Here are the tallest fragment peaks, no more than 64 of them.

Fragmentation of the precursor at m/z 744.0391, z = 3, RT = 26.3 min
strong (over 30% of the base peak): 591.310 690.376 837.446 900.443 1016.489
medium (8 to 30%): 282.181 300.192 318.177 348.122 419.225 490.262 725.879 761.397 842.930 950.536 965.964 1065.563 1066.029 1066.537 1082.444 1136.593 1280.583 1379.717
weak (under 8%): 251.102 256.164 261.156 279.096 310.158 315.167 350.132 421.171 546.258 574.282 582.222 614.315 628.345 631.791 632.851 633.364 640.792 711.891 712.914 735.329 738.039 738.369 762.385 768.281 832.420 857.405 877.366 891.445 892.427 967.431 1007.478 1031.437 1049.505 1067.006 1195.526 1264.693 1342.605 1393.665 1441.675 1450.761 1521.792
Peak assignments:
261.156	y2 +NK
318.177	y3 +G
419.225	y4 +T
490.262	y5 +A
591.310	y6 +T
690.376	y7 +V
837.446	y8 +F
950.536	y9 +I
1065.563	y10 +D
1136.593	y11 +A
1264.693	y12 +K
632.851	y12(2+)
1379.717	y13 +D
1450.761	y14 +A
725.879	y14(2+)
1521.792	y15 +A
761.397	y15(2+)
842.930	y16(2+) +Y
900.443	y17(2+) +D
965.964	y18(2+) +M
1016.489	y19(2+) +T
1066.029	y20(2+) +V
300.192	b3 +VVT
546.258	b5 +MD
1280.583	b12
640.792	b12(2+)
1393.665	b13 +I
574.282	y6-NH3
891.445	y17-H2O(2+)
1007.478	y19-H2O(2+)
282.181	b3-H2O
631.791	b12-H2O(2+)
738.039	prec-H2O(3+)
738.369	prec-NH3(3+)
251.102	int. DY-CO
279.096	int. DY
315.167	int. ADK
348.122	int. TMD
350.132	int. DYA
421.171	int. DYAA
1066.537	y20(2+) 13C
Likeliest peptide: VVTMDYAADKADIFVTATGNK [0.99]
Elemental formula: C98H156N24O33S
Theoretical neutral mass: 2229.0987 Da
Error: -1.5 ppm
Matched intensity: 85%
Bond coverage: 19 of 20
Protein: Adenosylhomocysteinase (ahcY, Q1CY84)
Position in protein: 304-324
Species: Myxococcus xanthus

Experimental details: The sample was obtained from Myxococcus xanthus. Cells with biotin 100 µM and cephalexin 35 µg/ml for 4 h; RIPA lysis, streptavidin bead enrichment, on-bead trypsin digest, C18 desalting; nanoLC C18 40 min gradient, Orbitrap Exploris 480, data-dependent acquisition. Experimental condition: material: cells; treatment: biotin 100 µM and cephalexin 35 µg/ml; time: 4 h; medium: 1% CTT liquid medium; extract: streptavidin enrichment of biotinylated proteins, on-bead tryptic digest. The digest was prepared with trypsin. MS2 spectra: HCD, acquired on Orbitrap Exploris 480.